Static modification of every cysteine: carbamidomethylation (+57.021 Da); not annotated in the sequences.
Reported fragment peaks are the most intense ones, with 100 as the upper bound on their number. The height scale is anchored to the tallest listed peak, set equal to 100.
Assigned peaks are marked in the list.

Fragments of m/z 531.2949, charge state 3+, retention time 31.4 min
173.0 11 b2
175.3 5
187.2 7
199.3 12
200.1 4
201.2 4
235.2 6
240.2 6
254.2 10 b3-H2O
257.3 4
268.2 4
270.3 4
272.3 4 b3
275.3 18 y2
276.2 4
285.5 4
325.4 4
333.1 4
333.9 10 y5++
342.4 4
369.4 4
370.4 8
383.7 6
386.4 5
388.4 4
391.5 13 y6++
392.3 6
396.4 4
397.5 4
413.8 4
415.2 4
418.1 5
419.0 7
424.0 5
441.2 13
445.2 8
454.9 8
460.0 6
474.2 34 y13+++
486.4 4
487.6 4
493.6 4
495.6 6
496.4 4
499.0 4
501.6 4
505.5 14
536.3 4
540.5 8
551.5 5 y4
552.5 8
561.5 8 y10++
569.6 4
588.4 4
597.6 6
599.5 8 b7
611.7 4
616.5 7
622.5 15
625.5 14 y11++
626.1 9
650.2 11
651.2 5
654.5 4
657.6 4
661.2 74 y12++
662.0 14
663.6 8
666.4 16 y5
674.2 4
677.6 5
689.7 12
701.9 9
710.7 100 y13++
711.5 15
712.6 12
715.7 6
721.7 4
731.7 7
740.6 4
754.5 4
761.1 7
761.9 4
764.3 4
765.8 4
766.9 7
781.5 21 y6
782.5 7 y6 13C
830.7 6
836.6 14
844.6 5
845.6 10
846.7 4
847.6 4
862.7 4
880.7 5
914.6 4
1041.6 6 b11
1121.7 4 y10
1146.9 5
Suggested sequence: ATVAKAGLVDDFEKK - 99%
Modified residues: none
Error: +0.7 ppm
Intensity explained: 42%
Precursor neutral mass: 1590.863 Da
Stretches of unproven order: A1-T2, A6-G7, L8-V9, F12-E13

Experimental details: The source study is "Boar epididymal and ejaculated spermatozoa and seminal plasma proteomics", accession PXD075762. The sample was sourced from Sus scrofa domesticus. Recorded for this sample: strain: Pietrain; material: epididymal spermatozoa; health: mature fertile; fraction: gel band 14; extract: SDS extraction, SDS-PAGE in-gel tryptic digest. Enzyme: trypsin. Spectra from LTQ Orbitrap Velos, fragmentation method CID. Fragment tolerance: 0.5 m/z.